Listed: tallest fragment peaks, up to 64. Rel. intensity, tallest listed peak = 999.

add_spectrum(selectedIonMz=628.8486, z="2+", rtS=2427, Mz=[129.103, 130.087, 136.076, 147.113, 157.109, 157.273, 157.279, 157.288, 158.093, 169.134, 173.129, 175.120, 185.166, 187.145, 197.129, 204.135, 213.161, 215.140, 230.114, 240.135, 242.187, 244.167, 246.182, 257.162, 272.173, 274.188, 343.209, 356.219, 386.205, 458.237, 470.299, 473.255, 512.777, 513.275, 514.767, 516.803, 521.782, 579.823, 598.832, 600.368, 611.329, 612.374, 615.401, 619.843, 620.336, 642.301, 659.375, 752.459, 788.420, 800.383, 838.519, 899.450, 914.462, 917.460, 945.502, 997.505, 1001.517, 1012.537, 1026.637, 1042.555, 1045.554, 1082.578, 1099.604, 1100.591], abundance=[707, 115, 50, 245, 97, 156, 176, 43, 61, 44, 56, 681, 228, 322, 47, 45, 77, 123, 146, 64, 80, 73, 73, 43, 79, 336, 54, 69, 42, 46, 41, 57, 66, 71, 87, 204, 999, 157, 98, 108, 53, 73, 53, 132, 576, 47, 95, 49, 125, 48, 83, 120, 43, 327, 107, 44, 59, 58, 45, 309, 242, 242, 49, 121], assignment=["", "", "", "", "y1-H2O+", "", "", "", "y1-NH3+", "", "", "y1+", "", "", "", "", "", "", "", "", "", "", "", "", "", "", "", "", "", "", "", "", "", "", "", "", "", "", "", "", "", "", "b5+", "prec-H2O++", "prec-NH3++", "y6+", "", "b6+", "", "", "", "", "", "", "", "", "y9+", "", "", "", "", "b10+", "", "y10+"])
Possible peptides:
  RVLFVHSGADR, high
PTMs: none | Molecular formula: C55H89N19O15 | Precursor error: +3.3 ppm | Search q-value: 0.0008 | Neutral mass: 1255.683 Da

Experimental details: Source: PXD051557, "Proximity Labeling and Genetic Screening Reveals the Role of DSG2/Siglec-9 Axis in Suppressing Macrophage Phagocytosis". Sample organism: Homo sapiens. Recorded for this sample: strain: A375 melanoma cell line; material: cells; extract: streptavidin enrichment of biotinylated proteins. Enzyme used for proteolysis: trypsin. Acquisition details: instrument Q Exactive, fragmentation HCD.